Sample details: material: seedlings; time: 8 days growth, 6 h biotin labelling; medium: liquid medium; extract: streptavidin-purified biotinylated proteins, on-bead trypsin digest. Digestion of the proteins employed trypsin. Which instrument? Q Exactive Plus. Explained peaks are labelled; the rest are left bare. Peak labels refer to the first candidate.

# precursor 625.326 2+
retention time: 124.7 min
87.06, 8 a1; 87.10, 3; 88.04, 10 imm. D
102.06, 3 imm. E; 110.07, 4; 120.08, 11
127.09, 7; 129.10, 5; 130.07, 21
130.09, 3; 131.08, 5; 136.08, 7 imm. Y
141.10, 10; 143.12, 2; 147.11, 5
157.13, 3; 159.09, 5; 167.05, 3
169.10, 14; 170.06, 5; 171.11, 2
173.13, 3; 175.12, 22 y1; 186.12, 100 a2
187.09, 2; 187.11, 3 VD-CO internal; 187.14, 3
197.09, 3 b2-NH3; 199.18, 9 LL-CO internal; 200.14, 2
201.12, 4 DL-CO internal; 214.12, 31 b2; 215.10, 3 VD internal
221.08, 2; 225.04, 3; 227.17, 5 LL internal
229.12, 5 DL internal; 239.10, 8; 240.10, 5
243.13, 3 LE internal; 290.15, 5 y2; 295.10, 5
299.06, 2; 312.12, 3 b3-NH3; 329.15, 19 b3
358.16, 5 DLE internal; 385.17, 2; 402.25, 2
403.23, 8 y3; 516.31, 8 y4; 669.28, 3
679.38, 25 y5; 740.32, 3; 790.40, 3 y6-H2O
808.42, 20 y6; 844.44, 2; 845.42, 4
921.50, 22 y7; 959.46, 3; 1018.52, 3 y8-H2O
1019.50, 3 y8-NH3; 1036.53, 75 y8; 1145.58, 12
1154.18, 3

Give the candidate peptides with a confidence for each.
NVDLEYLLDR 99%

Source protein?
ABC transporter D family member 1 (ABCD1, Q94FB9), residues 560 to 569 (shared; other genes: 3).

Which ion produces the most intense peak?
What appears at m/z 186.12 is a2, namely the first 2 residues (NV), charge 1+, minus CO.